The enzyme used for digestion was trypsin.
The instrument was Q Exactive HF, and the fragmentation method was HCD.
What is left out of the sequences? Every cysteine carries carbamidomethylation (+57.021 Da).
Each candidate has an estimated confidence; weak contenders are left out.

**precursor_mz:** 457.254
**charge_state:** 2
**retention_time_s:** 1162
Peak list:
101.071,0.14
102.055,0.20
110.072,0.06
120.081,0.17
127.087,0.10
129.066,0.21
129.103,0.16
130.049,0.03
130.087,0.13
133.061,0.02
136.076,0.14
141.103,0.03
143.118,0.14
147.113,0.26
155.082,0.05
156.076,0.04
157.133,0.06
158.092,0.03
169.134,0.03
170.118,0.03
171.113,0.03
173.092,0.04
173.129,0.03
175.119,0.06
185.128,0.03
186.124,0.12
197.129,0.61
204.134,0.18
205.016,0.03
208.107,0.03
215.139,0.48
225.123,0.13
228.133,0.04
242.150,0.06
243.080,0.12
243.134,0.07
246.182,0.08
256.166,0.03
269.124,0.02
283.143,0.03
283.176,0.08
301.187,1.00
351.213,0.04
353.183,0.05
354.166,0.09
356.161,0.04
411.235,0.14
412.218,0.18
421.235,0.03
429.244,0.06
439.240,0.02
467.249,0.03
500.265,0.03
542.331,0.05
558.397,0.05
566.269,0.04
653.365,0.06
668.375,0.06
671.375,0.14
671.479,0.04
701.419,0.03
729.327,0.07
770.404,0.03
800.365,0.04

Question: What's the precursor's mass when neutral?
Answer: (m/z − 1.00728) × 2 = 912.493 Da.

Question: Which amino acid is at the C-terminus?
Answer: That is lysine (K).

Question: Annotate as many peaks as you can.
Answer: 147.113 -> y1 +K | 204.134 -> y2 +G | 301.187 -> y3 +P | 429.244 -> y4 +Q | 542.331 -> y5 +I | 671.375 -> y6 +E | 243.134 -> b2 +EI | 129.103 -> y1-H2O | 130.087 -> y1-NH3 | 186.124 -> y2-H2O | 283.176 -> y3-H2O | 411.235 -> y4-H2O | 412.218 -> y4-NH3 | 653.365 -> y6-H2O | 225.123 -> b2-H2O | 354.166 -> b3-H2O | 467.249 -> b4-H2O | 102.055 -> a1 | 215.139 -> a2 | 127.087 -> int. PG-CO | 155.082 -> int. PG | 242.150 -> int. IQ | 101.071 -> imm(Q)

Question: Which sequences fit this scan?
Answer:
* EIEIQPGK - firm, 99%

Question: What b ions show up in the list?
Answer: b2.

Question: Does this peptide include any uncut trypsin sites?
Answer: No, none.

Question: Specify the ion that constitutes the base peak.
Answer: At m/z 301.187 the ion is y3, which denotes the last 3 residues (PGK), charge 1+.